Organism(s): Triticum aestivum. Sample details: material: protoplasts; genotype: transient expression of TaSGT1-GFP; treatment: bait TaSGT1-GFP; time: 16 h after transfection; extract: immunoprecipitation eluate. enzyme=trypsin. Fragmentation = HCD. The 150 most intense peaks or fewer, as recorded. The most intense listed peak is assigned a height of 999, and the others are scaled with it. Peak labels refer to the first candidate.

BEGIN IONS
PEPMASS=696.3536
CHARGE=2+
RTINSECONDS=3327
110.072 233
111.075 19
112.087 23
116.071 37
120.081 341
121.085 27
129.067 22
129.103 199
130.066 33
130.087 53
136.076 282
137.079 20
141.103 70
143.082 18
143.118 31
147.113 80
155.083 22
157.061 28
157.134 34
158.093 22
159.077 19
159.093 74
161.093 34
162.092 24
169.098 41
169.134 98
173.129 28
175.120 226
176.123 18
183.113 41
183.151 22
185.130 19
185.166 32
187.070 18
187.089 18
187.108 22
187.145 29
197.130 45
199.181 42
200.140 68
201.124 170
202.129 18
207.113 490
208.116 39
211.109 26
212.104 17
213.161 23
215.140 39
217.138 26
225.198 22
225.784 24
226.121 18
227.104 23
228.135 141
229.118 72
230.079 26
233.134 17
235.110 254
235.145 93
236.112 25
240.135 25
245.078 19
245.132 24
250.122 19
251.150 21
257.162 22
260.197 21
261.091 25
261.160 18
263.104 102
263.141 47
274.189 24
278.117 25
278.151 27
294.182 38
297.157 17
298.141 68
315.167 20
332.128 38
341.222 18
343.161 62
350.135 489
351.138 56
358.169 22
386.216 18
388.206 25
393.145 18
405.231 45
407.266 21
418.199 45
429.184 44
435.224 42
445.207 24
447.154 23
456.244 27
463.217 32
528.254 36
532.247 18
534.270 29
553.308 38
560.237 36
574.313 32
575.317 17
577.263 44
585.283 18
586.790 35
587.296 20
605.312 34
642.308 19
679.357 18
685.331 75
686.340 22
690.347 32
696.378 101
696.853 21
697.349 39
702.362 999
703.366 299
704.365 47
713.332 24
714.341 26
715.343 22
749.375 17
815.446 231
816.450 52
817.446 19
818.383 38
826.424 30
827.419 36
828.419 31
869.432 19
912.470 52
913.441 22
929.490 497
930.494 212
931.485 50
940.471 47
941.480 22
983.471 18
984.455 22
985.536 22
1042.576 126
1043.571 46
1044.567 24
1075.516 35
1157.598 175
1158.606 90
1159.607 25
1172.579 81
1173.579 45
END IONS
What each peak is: 175.120 y1 +R, 274.189 y2 +V, 405.231 y3 +M, 534.270 y4 +E, 605.312 y5 +A, 702.362 y6 +P, 815.446 y7 +L, 929.490 y8 +N, 1042.576 y9 +I, 1157.598 y10 +D, 235.110 b2 +SF, 350.135 b3 +D, 463.217 b4 +I, 577.263 b5 +N, 690.347 b6 +L, 158.093 y1-17, 257.162 y2-17, 388.206 y3-17, 685.331 y6-17, 912.470 y8-17, 456.244 y8-18^2+, 332.128 b3-18, 445.207 b4-18, 560.237 b5-17, 207.113 a2, 435.224 a4, 141.103 int PA-28, 169.098 int PA, 200.140 int IN-28, 201.124 int DI-28, 228.135 int IN, 229.118 int DI, 261.091 int EM, 263.104 int FD, 298.141 int PAE, 341.222 int INL, 343.161 int DIN, 429.184 int PAEM, 112.087 immonium R-17, 120.081 immonium F, 121.085 immonium F isotope, 176.123 y1 isotope, 202.129 int DI-28 isotope, 208.116 a2 isotope, 236.112 b2 isotope, 351.138 b3 isotope, 686.340 y6-17 isotope, 703.366 y6 isotope, 704.365 y6 2nd isotope, 816.450 y7 isotope, 817.446 y7 2nd isotope, 930.494 y8 isotope, 1043.571 y9 isotope, 1044.567 y9 2nd isotope, 1158.606 y10 isotope, 1159.607 y10 2nd isotope
First choice: SFDINLPAEMVR
Assignment confidence: 50%
Also possible: SFDLNLPAEMVR, probability 50%
Leucine and isoleucine cannot be told apart here.
Precursor neutral mass: 1390.693 Da
Probable co-eluting peptide: YVINYDFPGSLEDYVHR (3+, m/z 696.34): 263.141 b2, 574.313 y4, 818.383 y6, 1075.516 y9, 1172.579 y10